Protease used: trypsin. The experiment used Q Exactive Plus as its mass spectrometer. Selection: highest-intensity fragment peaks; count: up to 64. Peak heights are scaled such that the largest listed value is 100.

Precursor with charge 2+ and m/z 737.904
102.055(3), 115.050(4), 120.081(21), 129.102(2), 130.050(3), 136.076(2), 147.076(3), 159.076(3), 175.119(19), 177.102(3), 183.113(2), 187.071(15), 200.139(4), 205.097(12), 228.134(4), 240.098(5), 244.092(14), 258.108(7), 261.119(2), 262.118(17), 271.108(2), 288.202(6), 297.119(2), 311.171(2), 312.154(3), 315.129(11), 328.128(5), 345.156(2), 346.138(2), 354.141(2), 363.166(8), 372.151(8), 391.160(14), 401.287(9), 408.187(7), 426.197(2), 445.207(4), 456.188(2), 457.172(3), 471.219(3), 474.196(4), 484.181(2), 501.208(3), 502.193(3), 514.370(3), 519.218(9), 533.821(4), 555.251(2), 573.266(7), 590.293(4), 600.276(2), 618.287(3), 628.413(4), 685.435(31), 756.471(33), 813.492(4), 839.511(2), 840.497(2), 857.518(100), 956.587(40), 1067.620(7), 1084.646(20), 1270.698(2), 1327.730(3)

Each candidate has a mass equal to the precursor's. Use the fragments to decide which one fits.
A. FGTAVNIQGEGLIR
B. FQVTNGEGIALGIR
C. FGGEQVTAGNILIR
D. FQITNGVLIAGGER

The peptide is FGGEQVTAGNILIR (C).

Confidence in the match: 0.99
Assignments: 175.119 = y1 | 288.202 = y2 | 401.287 = y3 | 514.370 = y4 | 628.413 = y5 | 685.435 = y6 | 756.471 = y7 | 857.518 = y8 | 956.587 = y9 | 1084.646 = y10 | 1270.698 = y12 | 1327.730 = y13 | 205.097 = b2 | 262.118 = b3 | 391.160 = b4 | 519.218 = b5 | 618.287 = b6 | 839.511 = y8-H2O | 840.497 = y8-NH3 | 1067.620 = y10-NH3 | 533.821 = y10-H2O++ | 501.208 = b5-H2O | 502.193 = b5-NH3 | 600.276 = b6-H2O | 177.102 = a2 | 363.166 = a4 | 590.293 = a6 | 115.050 = internal GG | 159.076 = internal GE-CO | 187.071 = internal GE | 200.139 = internal QV-CO | 228.134 = internal QV | 240.098 = internal EQ-H2O | 244.092 = internal GGE | 258.108 = internal EQ | 297.119 = internal GEQ-H2O | 315.129 = internal GEQ | 372.151 = internal GGEQ | 102.055 = Imm-E | 120.081 = Imm-F